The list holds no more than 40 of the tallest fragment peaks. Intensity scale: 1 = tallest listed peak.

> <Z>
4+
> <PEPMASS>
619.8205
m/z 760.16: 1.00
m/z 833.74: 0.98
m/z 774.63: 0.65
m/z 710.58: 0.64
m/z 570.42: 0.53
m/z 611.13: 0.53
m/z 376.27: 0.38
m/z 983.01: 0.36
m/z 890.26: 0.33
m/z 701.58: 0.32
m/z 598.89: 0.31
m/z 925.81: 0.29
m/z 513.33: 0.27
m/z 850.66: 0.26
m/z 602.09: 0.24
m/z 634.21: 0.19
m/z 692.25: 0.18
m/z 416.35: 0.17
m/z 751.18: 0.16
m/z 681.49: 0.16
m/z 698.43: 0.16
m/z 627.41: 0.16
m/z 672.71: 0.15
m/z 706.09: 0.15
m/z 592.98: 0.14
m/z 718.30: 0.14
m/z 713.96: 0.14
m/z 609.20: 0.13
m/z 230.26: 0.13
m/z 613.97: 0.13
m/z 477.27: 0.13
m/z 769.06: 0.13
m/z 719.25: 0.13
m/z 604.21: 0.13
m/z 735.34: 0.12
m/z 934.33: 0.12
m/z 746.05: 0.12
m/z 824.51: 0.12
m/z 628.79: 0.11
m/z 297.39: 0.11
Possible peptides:
* (+229.16)-REC(+57.02)SNPTC(+57.02)GAGVFLANHK(+229.16) | 99%
Precursor mass error: +0.5 ppm
Backbone bonds with an ion: 7 of 17
Measured neutral mass: 2475.253 Da
Order not shown by the fragments: R1-G11
Marked peaks: 376.27 is y1, 513.33 is y2, 627.41 is y3, 698.43 is y4, 710.58 is b11^2+, 760.16 is b12^2+, 824.51 is b13-H2O^2+, 833.74 is b13^2+, 890.26 is b14^2+, 925.81 is b15^2+

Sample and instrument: The biological source of the sample is Saccharomyces cerevisiae. Reduction (TCEP), alkylation (iodoacetamide), chloroform-methanol cleanup, trypsin digestion, Sep-Pak desalting, TMT 2-plex labelling, basic-pH C18 fractionation into super-fractions, nano-LC C18 on Orbitrap Fusion/Lumos with CID MS2 ion trap and SPS-HCD MS3 (multinotch). Conditions of this sample: run type: fraction series; method: TMT 2-plex, multinotch SPS-MS3, Orbitrap Fusion; fraction: super-fraction 5. Low-resolution MS/MS; allow 0.5 m/z on fragment masses.